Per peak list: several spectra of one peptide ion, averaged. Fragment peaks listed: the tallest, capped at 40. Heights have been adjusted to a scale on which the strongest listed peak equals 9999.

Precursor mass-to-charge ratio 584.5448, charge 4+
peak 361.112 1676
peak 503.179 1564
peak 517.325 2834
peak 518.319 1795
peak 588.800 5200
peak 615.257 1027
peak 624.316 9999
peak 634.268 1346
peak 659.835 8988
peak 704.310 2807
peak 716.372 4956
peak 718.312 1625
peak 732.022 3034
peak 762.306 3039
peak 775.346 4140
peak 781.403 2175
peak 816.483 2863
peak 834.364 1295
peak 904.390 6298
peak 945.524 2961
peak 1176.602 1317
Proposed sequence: AAC[Carbamidomethyl]KWSAELAAAC[Carbamidomethyl]EIWKEIK 0.90
Modified residues: carbamidomethylation on C3 and carbamidomethylation on C13
Chemical formula: C104H163N27O30S2
Share of listed intensity explained: 79%
Residues the ladder does not order: A1-S6, A12-C13, I15-W16, K17-K20
Matched peaks:
peak 361.112 1676 <AC[Carbamidomethyl]E internal>
peak 503.179 1564 <?>
peak 517.325 2834 <y4>
peak 518.319 1795 <y4 iso1>
peak 588.800 5200 <y9^2+>
peak 615.257 1027 <?>
peak 624.316 9999 <y10^2+>
peak 634.268 1346 <?>
peak 659.835 8988 <y11^2+>
peak 704.310 2807 <b6>
peak 716.372 4956 <y12^2+>
peak 718.312 1625 <?>
peak 732.022 3034 <?>
peak 762.306 3039 <?>
peak 775.346 4140 <b7>
peak 781.403 2175 <?>
peak 816.483 2863 <y6>
peak 834.364 1295 <?>
peak 904.390 6298 <b8>
peak 945.524 2961 <y7>
peak 1176.602 1317 <y9>

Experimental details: The sample was taken from Zea mays. Fragmented using CID.